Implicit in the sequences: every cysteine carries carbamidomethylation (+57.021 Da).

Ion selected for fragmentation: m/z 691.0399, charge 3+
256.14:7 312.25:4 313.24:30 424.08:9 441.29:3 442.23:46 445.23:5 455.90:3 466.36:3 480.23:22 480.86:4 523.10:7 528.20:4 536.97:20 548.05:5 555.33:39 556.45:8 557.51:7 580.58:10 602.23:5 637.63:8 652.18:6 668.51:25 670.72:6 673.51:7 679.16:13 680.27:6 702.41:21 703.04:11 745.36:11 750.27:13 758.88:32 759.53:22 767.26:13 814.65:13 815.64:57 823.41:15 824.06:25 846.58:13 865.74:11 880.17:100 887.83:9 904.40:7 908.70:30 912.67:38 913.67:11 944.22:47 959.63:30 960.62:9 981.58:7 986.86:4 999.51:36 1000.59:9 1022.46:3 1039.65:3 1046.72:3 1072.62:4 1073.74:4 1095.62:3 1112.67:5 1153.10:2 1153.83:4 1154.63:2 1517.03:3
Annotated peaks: y2+ +AR[+10.0083] at 256.14, y3+ +G at 313.24, y4+ +E at 442.23, y5+ +L at 555.33, y6+ +L at 668.51, y8+ +DE at 912.67, y9+ +S at 999.51, y10+ +I at 1112.67, b8+ at 846.58, b8++ at 424.08, b9+ +L at 959.63, b9++ at 480.23, b10+ +I at 1072.62, b10++ at 536.97, b11++ +S at 580.58, b13++ +DE at 702.41, b14+ +L at 1517.03, b14++ at 758.88, b15++ +L at 815.64, b16++ +E at 880.17, b17++ +G at 908.70, b18++ +A at 944.22, y9-H2O+ at 981.58, y10-NH3+ at 1095.62, y10-H2O++ at 548.05, b4-NH3+ at 445.23, y5+ M+1 at 556.45, y8+ M+1 at 913.67, b9+ M+1 at 960.62, y9+ M+1 at 1000.59
Candidate: LNHPEALALISDELLEGAR[+10.0083]
Probability correct: 99%
Alternatives: none
Elemental formula: C84[13C]6H149N21[15N]4O30; Error: -0.3 ppm; Explained intensity: 72%; Cleavages seen: 10 of 18; Measured neutral mass: 2070.098 Da; Residues the ladder does not order: L1-A8, D12-E13

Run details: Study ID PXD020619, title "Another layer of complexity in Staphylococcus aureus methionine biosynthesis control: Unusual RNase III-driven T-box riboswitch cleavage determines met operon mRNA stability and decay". Sampled organism(s): Staphylococcus aureus subsp. aureus str. Newman. Experimental condition: strain: Newman; material: cells; medium: chemically defined medium without methionine; treatment: methionine addition after methionine deprivation; dose: 10 mM methionine. Cleaved with trypsin. Expect fragment mass errors of up to 0.5 m/z.